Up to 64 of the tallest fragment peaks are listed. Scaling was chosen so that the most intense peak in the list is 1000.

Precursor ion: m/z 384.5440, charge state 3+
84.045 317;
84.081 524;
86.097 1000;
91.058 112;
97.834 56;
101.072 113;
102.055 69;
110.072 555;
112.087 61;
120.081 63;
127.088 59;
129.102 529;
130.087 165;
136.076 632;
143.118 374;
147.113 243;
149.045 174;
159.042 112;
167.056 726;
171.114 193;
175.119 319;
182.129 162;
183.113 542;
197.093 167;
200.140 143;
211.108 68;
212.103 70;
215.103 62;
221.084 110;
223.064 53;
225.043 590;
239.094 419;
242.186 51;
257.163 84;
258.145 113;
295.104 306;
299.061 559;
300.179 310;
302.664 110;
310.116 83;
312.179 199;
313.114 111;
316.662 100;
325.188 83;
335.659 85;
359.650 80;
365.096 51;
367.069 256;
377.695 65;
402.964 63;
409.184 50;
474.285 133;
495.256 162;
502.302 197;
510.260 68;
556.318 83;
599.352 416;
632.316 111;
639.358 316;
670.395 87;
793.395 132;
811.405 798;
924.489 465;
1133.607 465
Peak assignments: 147.11 [y1 +K]; 502.30 [y4 +VQQ]; 639.36 [y5 +H]; 377.70 [y6(2+) +D]; 811.41 [y7 +G]; 924.49 [y8 +L]; 129.10 [y1-H2O]; 130.09 [y1-NH3]; 257.16 [y2-H2O]; 258.15 [y2-NH3]; 793.40 [y7-H2O]; 211.11 [b2-NH3]; 495.26 [b5-H2O]; 632.32 [b6-H2O]; 316.66 [b6-H2O(2+)]; 101.07 [a1]; 200.14 [a2]; 310.12 [internal GDH]; 409.18 [internal GDHV]; 84.05 [Q-NH3 immonium]; 84.08 [K-NH3 immonium]; 86.10 [L/I immonium]; 110.07 [H immonium]
First choice: QVLGDHVQQK - near certain
Modified residues: none
Formula: C49H82N16O16
Calculated mass: 1150.6095 Da
Precursor mass error: +0.6 ppm
Share of listed intensity explained: 42%
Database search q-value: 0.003
Protein match: Alanine--tRNA ligase (alaS, Q9I553)
Taxon: Pseudomonas aeruginosa

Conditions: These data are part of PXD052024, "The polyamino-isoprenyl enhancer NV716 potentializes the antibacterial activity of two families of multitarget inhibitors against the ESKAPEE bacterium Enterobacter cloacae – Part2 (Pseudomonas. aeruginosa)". Source organism: Pseudomonas aeruginosa BWHPSA046. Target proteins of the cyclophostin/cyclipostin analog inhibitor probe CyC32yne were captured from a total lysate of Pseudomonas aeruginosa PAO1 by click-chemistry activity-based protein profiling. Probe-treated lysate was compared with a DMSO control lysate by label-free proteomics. The sample: strain: PAO1; material: total cell lysate; extract: streptavidin enrichment of desthiobiotin-clicked proteins. Protease: trypsin. The mass spectrometer used for acquisition was Q Exactive Plus. Fragments with a clear isotope pattern were recalculated as singly charged ions.